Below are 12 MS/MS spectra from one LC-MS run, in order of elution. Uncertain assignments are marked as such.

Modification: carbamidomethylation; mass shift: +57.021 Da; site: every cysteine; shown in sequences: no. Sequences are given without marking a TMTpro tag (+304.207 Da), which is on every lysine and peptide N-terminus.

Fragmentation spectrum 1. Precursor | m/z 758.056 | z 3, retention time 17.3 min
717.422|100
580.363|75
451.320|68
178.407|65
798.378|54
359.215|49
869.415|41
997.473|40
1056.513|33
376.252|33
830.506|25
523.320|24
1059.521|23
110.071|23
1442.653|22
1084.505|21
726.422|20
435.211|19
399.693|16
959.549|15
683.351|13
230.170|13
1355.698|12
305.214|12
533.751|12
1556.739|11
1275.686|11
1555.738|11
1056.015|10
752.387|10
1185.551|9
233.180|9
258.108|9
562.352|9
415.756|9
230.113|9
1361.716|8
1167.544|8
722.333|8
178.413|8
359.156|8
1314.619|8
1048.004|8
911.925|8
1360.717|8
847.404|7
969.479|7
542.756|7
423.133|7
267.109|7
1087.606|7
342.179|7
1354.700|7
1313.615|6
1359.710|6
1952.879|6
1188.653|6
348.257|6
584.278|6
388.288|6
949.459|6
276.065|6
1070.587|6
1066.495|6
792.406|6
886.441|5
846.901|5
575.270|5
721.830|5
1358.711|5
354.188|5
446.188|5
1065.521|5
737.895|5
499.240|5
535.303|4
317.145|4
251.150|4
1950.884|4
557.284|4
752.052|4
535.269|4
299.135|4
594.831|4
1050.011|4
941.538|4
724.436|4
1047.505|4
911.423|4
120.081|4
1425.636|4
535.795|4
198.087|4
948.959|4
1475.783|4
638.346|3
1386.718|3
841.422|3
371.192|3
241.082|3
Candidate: AFCDAQSTQEIHEK (very high)
Modifications: only the fixed ones
Cleavages seen: 13 of 13
Specificity: one end was not made by the enzyme
Ion assignments:
  110.071 imm(H)
  120.081 imm(F)
  230.113 int TQ
  251.150 int IH
  258.108 int QE
  267.109 int HE
  276.065 int CD
  299.135 int QST-H2O
  305.214 tag ion
  317.145 int QST
  348.257 a1
  359.156 int TQE
  359.215 y3 2+
  371.192 int QEI
  376.252 b1
  415.756 y4 2+
  423.133 int FCD
  446.188 int STQE
  451.320 y1
  523.320 b2
  535.303 y6-H2O 2+
  535.795 y6-NH3 2+
  562.352 y2-H2O
  580.363 y2
  594.831 y7 2+
  638.346 y8 2+
  683.351 b3
  717.422 y3
  737.895 y10 2+
  752.052 precursor-H2O 3+
  752.387 precursor-NH3 3+
  798.378 b4
  830.506 y4
  841.422 a5
  846.901 b12 2+
  847.404 b12 2+ isotope
  869.415 b5
  911.423 b13 2+
  911.925 b13 2+ isotope
  941.538 y5-H2O
  948.959 y13 2+
  949.459 y13 2+ isotope
  959.549 y5
  969.479 a6
  997.473 b6
  1056.513 a7
  1066.495 b7-H2O
  1070.587 y6-NH3
  1084.505 b7
  1087.606 y6
  1167.544 b8-H2O
  1185.551 b8
  1188.653 y7
  1275.686 y8
  1313.615 b9
  1314.619 b9 isotope
  1386.718 y9-NH3
  1425.636 b10-NH3
  1442.653 b10
  1555.738 b11
  1556.739 b11 isotope

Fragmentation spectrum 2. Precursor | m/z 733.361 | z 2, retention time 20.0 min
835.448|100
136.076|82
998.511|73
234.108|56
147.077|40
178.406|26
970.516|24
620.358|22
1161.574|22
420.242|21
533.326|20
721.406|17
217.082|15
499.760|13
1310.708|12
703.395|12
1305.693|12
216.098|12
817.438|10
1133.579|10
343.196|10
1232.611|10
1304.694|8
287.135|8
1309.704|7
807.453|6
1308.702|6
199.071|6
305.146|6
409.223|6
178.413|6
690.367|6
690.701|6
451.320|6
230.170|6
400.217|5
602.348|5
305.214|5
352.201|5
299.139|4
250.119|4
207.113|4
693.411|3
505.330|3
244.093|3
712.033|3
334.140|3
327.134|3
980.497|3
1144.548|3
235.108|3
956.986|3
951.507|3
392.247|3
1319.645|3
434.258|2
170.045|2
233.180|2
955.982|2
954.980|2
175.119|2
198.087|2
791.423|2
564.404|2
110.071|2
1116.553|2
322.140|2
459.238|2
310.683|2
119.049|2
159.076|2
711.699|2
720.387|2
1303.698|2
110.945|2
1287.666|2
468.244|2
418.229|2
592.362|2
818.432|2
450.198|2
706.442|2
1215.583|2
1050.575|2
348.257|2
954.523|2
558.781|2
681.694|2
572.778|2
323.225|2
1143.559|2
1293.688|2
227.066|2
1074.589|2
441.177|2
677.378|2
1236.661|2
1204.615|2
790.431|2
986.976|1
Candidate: DISTNYYASQ (very high)
Modifications: only the fixed ones
Cleavages seen: 9 of 9
Specificity: one end was not made by the enzyme
Ion assignments:
  136.076 imm(Y)
  147.077 y1
  159.076 int AS
  207.113 int YA-CO
  216.098 y2-H2O
  217.082 y2-NH3
  234.108 y2
  235.108 int YA
  287.135 y3-H2O
  299.139 int YY-CO
  305.146 y3
  305.214 tag ion
  322.140 int YAS
  327.134 int YY
  392.247 a1
  420.242 b1
  441.177 int NYY
  450.198 y4-H2O
  505.330 a2
  533.326 b2
  592.362 a3
  602.348 b3-H2O
  620.358 b3
  693.411 a4
  703.395 b4-H2O
  721.406 b4
  807.453 a5
  817.438 b5-H2O
  835.448 b5
  970.516 a6
  980.497 b6-H2O
  998.511 b6
  1133.579 a7
  1143.559 b7-H2O
  1144.548 b7-NH3
  1161.574 b7
  1204.615 a8
  1215.583 b8-NH3
  1232.611 b8
  1319.645 b9

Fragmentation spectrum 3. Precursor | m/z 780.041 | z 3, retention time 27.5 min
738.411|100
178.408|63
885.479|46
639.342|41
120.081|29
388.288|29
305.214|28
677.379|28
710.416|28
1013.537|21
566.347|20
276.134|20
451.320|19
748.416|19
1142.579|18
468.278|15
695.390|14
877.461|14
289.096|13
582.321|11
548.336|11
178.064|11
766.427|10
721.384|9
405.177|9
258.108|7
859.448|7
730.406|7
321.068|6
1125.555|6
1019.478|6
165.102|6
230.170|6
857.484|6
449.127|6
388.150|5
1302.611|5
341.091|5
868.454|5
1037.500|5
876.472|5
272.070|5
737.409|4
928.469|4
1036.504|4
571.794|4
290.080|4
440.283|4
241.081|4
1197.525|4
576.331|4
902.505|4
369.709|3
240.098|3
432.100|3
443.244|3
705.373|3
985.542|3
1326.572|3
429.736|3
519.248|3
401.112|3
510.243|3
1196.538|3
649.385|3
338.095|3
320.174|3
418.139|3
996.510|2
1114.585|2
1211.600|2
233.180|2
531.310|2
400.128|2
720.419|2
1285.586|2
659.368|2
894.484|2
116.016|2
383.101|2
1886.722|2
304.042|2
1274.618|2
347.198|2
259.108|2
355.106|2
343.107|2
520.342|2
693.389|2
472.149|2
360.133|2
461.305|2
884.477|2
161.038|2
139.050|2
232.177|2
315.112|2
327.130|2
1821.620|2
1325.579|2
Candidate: no peptide assigned

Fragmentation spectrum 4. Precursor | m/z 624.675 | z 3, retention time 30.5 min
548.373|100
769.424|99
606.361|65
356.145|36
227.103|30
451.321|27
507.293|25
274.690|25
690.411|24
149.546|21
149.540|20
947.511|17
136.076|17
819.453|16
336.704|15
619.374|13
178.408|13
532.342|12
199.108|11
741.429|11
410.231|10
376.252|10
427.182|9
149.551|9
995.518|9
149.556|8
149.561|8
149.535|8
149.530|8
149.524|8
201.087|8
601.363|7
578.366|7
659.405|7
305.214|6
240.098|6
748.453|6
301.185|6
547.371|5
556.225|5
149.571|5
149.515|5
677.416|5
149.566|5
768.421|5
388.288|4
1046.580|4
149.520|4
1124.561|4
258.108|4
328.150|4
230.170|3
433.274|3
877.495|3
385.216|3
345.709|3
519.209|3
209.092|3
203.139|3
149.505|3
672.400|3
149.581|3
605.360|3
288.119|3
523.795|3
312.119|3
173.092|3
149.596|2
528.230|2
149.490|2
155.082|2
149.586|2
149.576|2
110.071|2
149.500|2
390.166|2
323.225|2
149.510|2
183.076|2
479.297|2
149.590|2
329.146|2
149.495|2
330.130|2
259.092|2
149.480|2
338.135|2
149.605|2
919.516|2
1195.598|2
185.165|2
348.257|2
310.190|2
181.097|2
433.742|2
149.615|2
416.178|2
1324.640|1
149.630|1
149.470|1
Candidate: AMVYPEEAEPK (very high)
Modifications: only the fixed ones
Cleavages seen: 9 of 10
Specificity: one end was not made by the enzyme
Ion assignments:
  136.076 imm(Y)
  173.092 int EA-CO
  183.076 int EA-H2O
  199.108 int PE-CO
  201.087 int EA
  209.092 int PE-H2O
  227.103 int PE
  259.092 int EE
  274.690 y2 2+
  305.214 tag ion
  312.119 int EEA-H2O
  330.130 int EEA
  338.135 int PEE-H2O
  348.257 a1
  356.145 int PEE
  376.252 b1
  390.166 int YPE
  427.182 int PEEA
  451.321 y1
  479.297 a2
  507.293 b2
  519.209 int YPEE
  548.373 y2
  556.225 int PEEAE
  578.366 a3
  606.361 b3
  659.405 y3-H2O
  677.416 y3
  741.429 a4
  748.453 y4
  769.424 b4
  877.495 y5
  995.518 b6
  1124.561 b7
  1195.598 b8
  1324.640 b9

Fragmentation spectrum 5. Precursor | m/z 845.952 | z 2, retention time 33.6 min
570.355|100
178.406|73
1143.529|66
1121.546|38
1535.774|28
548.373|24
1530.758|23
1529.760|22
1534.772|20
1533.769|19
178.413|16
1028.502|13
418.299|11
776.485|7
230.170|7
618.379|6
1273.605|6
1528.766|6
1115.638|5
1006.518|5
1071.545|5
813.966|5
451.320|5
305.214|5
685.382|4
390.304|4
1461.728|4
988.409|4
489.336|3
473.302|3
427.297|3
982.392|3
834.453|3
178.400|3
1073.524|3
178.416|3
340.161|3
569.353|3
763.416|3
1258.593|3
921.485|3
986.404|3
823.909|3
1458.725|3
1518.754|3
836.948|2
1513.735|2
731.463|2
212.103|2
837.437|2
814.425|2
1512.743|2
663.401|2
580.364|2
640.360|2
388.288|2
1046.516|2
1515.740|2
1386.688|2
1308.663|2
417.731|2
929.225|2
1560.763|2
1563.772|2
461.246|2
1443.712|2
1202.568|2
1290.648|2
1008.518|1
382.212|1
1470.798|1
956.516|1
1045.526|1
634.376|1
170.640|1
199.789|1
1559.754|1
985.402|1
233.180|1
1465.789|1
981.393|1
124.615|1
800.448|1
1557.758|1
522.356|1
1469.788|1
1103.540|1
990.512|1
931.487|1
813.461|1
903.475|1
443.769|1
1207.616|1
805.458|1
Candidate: IAELCDDPK + a sodium ion in place of a proton (+21.982 Da) (site open) (high)
Ion assignments:
  305.214 tag ion
  390.304 a1
  418.299 b1
  451.320 y1
  489.336 b2
  548.373 y2
  618.379 b3
  663.401 y3
  731.463 b4
  836.948 precursor-H2O 2+
  837.437 precursor-NH3 2+
  1028.502 b6
  1073.524 y6
  1143.529 b7
  1202.568 y7
  1273.605 y8

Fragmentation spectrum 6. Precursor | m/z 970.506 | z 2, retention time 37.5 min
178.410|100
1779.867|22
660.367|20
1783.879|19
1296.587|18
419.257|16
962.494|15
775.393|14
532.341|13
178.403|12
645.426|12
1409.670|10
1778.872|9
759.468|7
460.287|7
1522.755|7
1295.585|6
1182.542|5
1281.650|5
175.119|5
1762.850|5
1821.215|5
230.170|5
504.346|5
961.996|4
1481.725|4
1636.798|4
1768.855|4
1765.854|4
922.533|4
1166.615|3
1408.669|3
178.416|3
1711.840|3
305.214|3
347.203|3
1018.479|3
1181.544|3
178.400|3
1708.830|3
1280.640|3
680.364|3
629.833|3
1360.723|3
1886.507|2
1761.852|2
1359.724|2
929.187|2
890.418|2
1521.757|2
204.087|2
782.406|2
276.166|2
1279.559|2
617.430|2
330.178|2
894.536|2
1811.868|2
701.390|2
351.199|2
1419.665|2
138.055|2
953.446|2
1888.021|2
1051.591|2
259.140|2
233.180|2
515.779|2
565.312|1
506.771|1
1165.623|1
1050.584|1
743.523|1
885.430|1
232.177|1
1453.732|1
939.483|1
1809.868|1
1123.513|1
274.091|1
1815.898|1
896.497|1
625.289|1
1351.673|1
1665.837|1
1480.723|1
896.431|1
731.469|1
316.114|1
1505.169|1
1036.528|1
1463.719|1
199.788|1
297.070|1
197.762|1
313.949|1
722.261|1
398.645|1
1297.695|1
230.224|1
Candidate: NLINYQDDAELATR (very high)
Modifications: only the fixed ones
Cleavages seen: 13 of 13
Specificity: one end was not made by the enzyme
Ion assignments:
  175.119 y1
  259.140 y2-NH3
  276.166 y2
  305.214 tag ion
  316.114 int DAE
  330.178 y3-NH3
  347.203 y3
  419.257 b1
  460.287 y4
  504.346 a2
  532.341 b2
  617.430 a3
  645.426 b3
  660.367 y6
  731.469 a4
  759.468 b4
  775.393 y7
  890.418 y8
  894.536 a5
  922.533 b5
  961.996 precursor-NH3 2+
  1018.479 y9
  1050.584 b6
  1051.591 b6 isotope
  1165.623 b7
  1181.544 y10
  1280.640 b8
  1295.585 y11
  1351.673 b9
  1408.669 y12
  1480.723 b10
  1521.757 y13

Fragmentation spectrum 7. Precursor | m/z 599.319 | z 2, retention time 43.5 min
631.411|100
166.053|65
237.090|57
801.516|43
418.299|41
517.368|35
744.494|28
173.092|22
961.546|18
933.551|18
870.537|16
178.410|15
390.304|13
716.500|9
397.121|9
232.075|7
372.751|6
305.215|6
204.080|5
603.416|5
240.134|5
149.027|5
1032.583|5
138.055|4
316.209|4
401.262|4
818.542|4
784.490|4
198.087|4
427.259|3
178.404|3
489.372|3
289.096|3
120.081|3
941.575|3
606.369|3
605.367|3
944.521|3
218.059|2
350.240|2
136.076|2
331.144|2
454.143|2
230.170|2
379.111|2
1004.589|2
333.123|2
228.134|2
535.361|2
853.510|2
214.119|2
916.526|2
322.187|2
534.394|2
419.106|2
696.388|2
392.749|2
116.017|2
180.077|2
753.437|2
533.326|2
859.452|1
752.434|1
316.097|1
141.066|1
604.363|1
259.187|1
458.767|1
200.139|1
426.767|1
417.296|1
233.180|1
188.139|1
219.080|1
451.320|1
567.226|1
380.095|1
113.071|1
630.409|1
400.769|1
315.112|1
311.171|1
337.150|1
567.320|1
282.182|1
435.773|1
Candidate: LVNLGCAM(ox) (very high)
Modifications: oxidation on M8
Cleavages seen: 7 of 7
Specificity: one end was not made by the enzyme
Ion assignments:
  166.053 y1
  173.092 y2-CH4SO
  200.139 int NL-CO
  204.080 int CA-CO
  214.119 int VN
  218.059 int GC
  219.080 y2-H2O
  228.134 int NL
  232.075 int CA
  237.090 y2
  289.096 int GCA
  305.215 tag ion
  331.144 int LGC
  333.123 y3-CH4SO
  379.111 y3-H2O
  390.304 a1
  397.121 y3
  418.299 b1
  454.143 y4
  489.372 a2
  517.368 b2
  567.226 y5
  567.320 precursor-CH4SO 2+
  603.416 a3
  631.411 b3
  716.500 a4
  744.494 b4
  784.490 b5-NH3
  801.516 b5
  933.551 a6
  944.521 b6-NH3
  961.546 b6
  1004.589 a7
  1032.583 b7

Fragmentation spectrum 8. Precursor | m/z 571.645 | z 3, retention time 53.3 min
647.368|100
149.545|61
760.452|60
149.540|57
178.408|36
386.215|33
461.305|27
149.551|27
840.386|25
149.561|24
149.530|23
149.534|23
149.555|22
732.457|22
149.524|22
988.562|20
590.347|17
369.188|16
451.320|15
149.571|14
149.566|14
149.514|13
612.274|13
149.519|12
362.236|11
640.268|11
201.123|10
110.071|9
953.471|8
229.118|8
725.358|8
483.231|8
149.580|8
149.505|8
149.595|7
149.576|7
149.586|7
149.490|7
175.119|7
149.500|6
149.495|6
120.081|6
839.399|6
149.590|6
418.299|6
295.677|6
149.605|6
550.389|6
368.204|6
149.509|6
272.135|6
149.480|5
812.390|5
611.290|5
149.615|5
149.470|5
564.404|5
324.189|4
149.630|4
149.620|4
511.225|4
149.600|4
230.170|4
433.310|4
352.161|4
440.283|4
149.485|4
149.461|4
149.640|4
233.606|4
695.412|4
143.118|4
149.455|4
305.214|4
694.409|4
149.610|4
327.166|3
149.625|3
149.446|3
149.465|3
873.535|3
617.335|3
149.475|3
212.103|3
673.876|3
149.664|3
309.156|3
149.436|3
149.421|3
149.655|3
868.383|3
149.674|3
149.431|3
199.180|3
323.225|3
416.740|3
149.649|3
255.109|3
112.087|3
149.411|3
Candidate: GVEGLIDIENPN(-nh3)R (low); alternatively GVEGLIDIEN(-nh3)PNR (very low)
Ion assignments, assuming the first:
  112.087 imm(R-NH3)
  175.119 y1
  233.606 y4-NH3 2+
  255.109 y2-NH3
  272.135 y2
  305.214 tag ion
  352.161 y3-NH3
  362.236 b1
  369.188 y3
  433.310 a2
  461.305 b2
  483.231 y4
  590.347 b3
  612.274 y5
  647.368 b4
  725.358 y6
  732.457 a5
  760.452 b5
  840.386 y7
  873.535 b6
  953.471 y8
  988.562 b7

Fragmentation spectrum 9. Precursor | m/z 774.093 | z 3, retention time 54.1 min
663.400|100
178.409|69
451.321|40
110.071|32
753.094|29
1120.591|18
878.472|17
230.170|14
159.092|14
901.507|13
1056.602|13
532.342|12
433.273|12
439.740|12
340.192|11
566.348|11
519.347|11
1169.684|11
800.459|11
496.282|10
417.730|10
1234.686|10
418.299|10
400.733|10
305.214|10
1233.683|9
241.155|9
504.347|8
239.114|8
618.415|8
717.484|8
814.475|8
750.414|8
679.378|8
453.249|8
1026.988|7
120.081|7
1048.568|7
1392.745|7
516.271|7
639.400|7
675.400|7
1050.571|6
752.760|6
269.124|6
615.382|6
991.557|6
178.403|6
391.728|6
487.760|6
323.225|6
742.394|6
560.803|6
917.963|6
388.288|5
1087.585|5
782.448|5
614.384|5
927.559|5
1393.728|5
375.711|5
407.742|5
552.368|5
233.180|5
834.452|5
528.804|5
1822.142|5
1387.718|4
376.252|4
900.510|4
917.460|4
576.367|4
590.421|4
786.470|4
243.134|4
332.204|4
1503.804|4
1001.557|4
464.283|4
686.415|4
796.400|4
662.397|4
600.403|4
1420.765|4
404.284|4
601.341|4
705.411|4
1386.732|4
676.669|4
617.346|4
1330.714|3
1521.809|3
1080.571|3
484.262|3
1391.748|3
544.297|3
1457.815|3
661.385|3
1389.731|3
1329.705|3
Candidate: QVM(ox)AQIELWTHPDK (very high)
Modifications: oxidation on M3
Cleavages seen: 13 of 13
Specificity: one end was not made by the enzyme
Ion assignments:
  110.071 imm(H)
  159.092 imm(W)
  305.214 tag ion
  332.204 y3 2+
  391.728 y4-H2O 2+
  400.733 y4 2+
  433.273 b1
  451.321 y1
  504.347 a2
  532.342 b2
  544.297 y6 2+
  566.348 y2
  615.382 b3-CH4SO
  663.400 y3
  679.378 b3
  686.415 b4-CH4SO
  750.414 b4
  752.760 precursor-CH4SO 3+
  782.448 y4-H2O
  800.459 y4
  814.475 b5-CH4SO
  878.472 b5
  901.507 y5
  927.559 b6-CH4SO
  991.557 b6
  1056.602 b7-CH4SO
  1087.585 y6
  1120.591 b7
  1169.684 b8-CH4SO
  1233.683 b8
  1234.686 b8 isotope
  1329.705 y8
  1330.714 y8 isotope

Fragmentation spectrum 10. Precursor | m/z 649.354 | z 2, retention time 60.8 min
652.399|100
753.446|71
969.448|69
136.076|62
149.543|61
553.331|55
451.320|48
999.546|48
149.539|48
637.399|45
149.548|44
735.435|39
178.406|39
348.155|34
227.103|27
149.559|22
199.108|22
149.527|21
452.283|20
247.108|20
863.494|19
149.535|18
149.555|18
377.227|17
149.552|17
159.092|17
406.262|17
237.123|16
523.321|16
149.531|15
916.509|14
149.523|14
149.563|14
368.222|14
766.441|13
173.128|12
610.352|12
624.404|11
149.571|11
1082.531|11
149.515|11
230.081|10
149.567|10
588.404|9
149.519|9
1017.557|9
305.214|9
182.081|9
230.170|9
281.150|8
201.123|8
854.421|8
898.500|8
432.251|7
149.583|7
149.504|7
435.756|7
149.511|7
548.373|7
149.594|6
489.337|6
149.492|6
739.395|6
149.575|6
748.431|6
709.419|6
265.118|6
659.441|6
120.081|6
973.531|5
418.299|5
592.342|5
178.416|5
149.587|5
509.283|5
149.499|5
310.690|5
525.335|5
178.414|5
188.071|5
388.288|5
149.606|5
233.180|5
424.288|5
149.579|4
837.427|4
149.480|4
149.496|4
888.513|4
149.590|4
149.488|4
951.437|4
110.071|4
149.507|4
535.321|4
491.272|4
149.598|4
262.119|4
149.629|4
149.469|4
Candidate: TFVTYTVY (very high)
Modifications: only the fixed ones
Cleavages seen: 7 of 7
Specificity: one end was not made by the enzyme
Ion assignments:
  120.081 imm(F)
  136.076 imm(Y)
  182.081 y1
  281.150 y2
  305.214 tag ion
  406.262 b1
  525.335 a2
  535.321 b2-H2O
  553.331 b2
  624.404 a3
  652.399 b3
  735.435 b4-H2O
  753.446 b4
  888.513 a5
  898.500 b5-H2O
  916.509 b5
  999.546 b6-H2O
  1017.557 b6

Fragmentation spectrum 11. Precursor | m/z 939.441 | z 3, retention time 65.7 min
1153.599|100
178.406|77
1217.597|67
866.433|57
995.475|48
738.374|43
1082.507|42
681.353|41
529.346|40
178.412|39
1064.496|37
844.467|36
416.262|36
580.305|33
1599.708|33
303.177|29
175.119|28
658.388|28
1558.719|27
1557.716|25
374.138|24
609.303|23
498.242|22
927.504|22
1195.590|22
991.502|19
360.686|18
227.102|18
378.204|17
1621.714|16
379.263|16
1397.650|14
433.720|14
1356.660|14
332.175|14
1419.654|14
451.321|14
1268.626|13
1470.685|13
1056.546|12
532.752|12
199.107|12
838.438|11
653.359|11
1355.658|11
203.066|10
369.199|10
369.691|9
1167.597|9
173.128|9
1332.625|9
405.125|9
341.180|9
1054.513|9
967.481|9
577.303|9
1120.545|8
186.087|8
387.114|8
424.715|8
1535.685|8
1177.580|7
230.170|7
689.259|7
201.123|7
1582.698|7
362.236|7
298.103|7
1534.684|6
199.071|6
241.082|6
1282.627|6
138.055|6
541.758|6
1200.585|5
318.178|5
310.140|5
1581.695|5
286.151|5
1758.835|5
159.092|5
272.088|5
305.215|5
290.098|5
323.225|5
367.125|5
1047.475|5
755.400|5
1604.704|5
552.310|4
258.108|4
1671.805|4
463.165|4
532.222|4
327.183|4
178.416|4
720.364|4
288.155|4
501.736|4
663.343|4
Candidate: GW(diox)TGQESLSDSDPEM(ox)WELLQR (high)
Modifications: dioxidation on W2 and oxidation on M15
Cleavages seen: 20 of 20
Ion assignments:
  159.092 imm(W)
  173.128 int SL-CO
  175.119 y1
  186.087 int GQ
  199.107 int PE-CO
  201.123 int SL
  203.066 int SD
  227.102 int PE
  258.108 int QE
  272.088 int SDS-H2O
  286.151 y2-NH3
  288.155 int SLS
  290.098 int SDS
  303.177 y2
  305.215 tag ion
  362.236 b1
  374.138 int PEM(ox)
  405.125 int SDSD
  416.262 y3
  463.165 int EM(ox)W
  529.346 y4
  552.310 a2
  577.303 y9-CH4SO 2+
  580.305 b2
  609.303 y9 2+
  653.359 a3
  658.388 y5
  663.343 b3-H2O
  681.353 b3
  689.259 int PEM(ox)WE
  720.364 b4-H2O
  738.374 b4
  838.438 a5
  844.467 y6
  866.433 b5
  927.504 y7-CH4SO
  967.481 a6
  991.502 y7
  995.475 b6
  1054.513 a7
  1056.546 y8-CH4SO
  1064.496 b7-H2O
  1082.507 b7
  1120.545 y8
  1153.599 y9-CH4SO
  1167.597 a8
  1177.580 b8-H2O
  1195.590 b8
  1217.597 y9
  1268.626 y10-CH4SO
  1282.627 b9
  1332.625 y10
  1355.658 y11-CH4SO
  1356.660 y11-CH4SO isotope
  1397.650 b10
  1419.654 y11
  1470.685 y12-CH4SO
  1534.684 y12
  1535.685 y12 isotope
  1557.716 y13-CH4SO
  1558.719 y13-CH4SO isotope
  1581.695 b12-H2O
  1582.698 b12-H2O isotope
  1599.708 b12
  1604.704 y13-NH3
  1621.714 y13

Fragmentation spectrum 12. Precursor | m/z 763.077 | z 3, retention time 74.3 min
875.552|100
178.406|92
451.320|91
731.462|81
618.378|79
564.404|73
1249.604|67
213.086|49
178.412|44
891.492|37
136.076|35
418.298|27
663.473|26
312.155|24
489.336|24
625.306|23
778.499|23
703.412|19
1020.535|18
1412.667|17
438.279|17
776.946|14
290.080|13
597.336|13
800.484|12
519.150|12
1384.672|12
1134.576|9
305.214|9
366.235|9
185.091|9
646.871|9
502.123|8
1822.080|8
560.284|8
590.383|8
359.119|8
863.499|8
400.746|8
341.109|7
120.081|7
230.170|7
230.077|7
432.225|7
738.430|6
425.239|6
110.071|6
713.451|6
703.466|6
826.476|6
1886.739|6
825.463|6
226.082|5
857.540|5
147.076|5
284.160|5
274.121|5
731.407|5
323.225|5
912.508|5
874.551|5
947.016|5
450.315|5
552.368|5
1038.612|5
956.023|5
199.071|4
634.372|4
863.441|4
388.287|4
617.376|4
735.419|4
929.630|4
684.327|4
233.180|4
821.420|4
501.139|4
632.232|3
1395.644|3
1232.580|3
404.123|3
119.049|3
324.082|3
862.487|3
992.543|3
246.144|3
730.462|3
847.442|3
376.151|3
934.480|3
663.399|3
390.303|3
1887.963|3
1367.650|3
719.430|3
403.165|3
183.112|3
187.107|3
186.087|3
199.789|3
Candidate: LAELCENDYPDVLK (very high)
Modifications: only the fixed ones
Cleavages seen: 13 of 13
Specificity: one end was not made by the enzyme
Ion assignments:
  136.076 imm(Y)
  185.091 int PD-CO
  213.086 int PD
  230.077 int ND
  274.121 int LC
  290.080 int CE
  305.214 tag ion
  312.155 int PDV
  341.109 int END-H2O
  359.119 int END
  376.151 int DYP
  390.303 a1
  403.165 int ELC
  404.123 int CEN
  418.298 b1
  425.239 int PDVL
  438.279 y5 2+
  451.320 y1
  489.336 b2
  519.150 int CEND
  564.404 y2
  590.383 a3
  618.378 b3
  663.473 y3
  703.466 a4
  713.451 b4-H2O
  731.462 b4
  778.499 y4
  857.540 y5-H2O
  863.499 a5
  875.552 y5
  891.492 b5
  992.543 a6
  1020.535 b6
  1038.612 y6
  1134.576 b7
  1232.580 b8-NH3
  1249.604 b8
  1384.672 a9
  1395.644 b9-NH3
  1412.667 b9

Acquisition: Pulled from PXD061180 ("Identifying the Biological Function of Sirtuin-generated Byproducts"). Organism(s): Homo sapiens. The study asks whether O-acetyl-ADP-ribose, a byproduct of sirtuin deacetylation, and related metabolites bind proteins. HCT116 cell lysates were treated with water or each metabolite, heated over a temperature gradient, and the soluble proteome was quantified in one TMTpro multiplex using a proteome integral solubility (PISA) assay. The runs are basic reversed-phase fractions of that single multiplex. Cleavage enzyme: trypsin. The instrument in this experiment was Orbitrap Fusion Lumos; ions were fragmented by HCD.